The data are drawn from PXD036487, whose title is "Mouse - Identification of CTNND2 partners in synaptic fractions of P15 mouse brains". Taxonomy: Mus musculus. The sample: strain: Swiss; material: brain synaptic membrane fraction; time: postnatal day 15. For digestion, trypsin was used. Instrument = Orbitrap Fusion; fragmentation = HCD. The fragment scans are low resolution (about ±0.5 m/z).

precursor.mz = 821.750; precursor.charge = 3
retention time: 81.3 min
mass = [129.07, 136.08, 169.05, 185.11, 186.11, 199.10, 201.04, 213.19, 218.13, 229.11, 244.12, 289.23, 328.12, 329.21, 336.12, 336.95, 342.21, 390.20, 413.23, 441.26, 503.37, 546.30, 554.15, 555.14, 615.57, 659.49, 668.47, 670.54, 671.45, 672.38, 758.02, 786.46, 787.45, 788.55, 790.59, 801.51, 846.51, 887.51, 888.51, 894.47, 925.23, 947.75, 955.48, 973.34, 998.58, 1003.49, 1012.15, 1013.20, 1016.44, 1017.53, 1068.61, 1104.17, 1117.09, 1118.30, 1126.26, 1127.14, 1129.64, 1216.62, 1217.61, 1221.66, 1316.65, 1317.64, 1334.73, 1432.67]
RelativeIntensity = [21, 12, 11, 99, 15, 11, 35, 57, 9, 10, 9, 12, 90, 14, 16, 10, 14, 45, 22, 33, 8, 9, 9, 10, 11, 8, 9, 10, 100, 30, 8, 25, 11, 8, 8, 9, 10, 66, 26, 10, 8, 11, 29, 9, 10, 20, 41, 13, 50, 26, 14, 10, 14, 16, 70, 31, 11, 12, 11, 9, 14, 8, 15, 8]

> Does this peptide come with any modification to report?
Nope.

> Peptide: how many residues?
Number of residues: 23.

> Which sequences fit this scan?
LVDIICDKMSESLETDPAITAAK
ID confidence: secure, 99%
Other contenders: nothing close

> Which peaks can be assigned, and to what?
y7: 671.45
a2: 185.11
b3: 328.12
y21++: 1126.26
y9: 887.51
b2: 213.19
y10: 1016.44
y4: 390.20
y19++: 1012.15
b4: 441.26
y7 13C: 672.38
y18++: 955.48
y10 13C: 1017.53
y9 13C: 888.51
y8: 786.46
y1-H2O: 129.07
y7++: 336.12
b12: 1334.73
y21-H2O++: 1117.09
y20++: 1068.61
b12-H2O: 1316.65
y3: 289.23
y12: 1216.62
y11: 1129.64
y8 13C: 787.45
y12 13C: 1217.61
y10-H2O: 998.58
y16++: 846.51
y2: 218.13
y5: 503.37
y14: 1432.67

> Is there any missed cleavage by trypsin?
Cleavage was missed after K8, for a total of 1.